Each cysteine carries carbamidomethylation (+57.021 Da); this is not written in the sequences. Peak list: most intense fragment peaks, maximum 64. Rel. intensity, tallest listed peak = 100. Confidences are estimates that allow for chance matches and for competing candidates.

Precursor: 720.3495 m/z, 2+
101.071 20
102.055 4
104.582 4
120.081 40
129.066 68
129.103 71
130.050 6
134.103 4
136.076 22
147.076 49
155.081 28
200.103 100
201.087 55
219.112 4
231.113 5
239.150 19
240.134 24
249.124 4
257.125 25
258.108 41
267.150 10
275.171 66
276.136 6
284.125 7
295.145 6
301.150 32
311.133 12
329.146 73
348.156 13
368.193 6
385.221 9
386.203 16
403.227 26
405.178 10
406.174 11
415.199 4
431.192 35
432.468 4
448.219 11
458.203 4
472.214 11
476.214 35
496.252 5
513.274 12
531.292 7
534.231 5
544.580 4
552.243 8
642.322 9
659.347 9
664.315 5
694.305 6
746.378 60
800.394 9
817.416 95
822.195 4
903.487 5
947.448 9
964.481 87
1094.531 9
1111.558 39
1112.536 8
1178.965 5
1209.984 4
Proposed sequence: AGAEFFASQQQKQ
Confidence: high
Mods: none | Chemical formula: C63H94N18O21 | Calculated monoisotopic mass: 1438.6841 Da | Bond coverage: 11 of 12 | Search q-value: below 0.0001 | Observed mass: 1438.684 Da | Order not shown by the fragments: A1-G2
What each peak is: 147.076 -> y1; 275.171 -> y2; 403.227 -> y3; 531.292 -> y4; 659.347 -> y5; 746.378 -> y6; 817.416 -> y7; 964.481 -> y8; 1111.558 -> y9; 129.066 -> b2; 200.103 -> b3; 329.146 -> b4; 476.214 -> b5; 130.050 -> y1-NH3; 385.221 -> y3-H2O; 386.203 -> y3-NH3; 513.274 -> y4-H2O; 642.322 -> y5-NH3; 800.394 -> y7-NH3; 1094.531 -> y9-NH3; 311.133 -> b4-H2O; 458.203 -> b5-H2O; 101.071 -> a2; 301.150 -> a4; 448.219 -> a5; 201.087 -> int(AE); 219.112 -> int(FA); 257.125 -> int(QQ); 258.108 -> int(GAE); 267.150 -> int(FF-CO); 295.145 -> int(FF); 348.156 -> int(AEF); 405.178 -> int(GAEF); 472.214 -> int(SQQQ); 102.055 -> imm. E; 120.081 -> imm. F

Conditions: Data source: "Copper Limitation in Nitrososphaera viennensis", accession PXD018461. The sample is from Nitrososphaera viennensis EN76. Sample details: strain: EN76; material: cells; treatment: copper limitation (TETA chelator); time: 13 days; extract: TRIzol protein extract. The enzyme used for digestion was trypsin. Source instrument: Q Exactive Plus. Charge deconvolution was applied to those fragments whose charge was readable.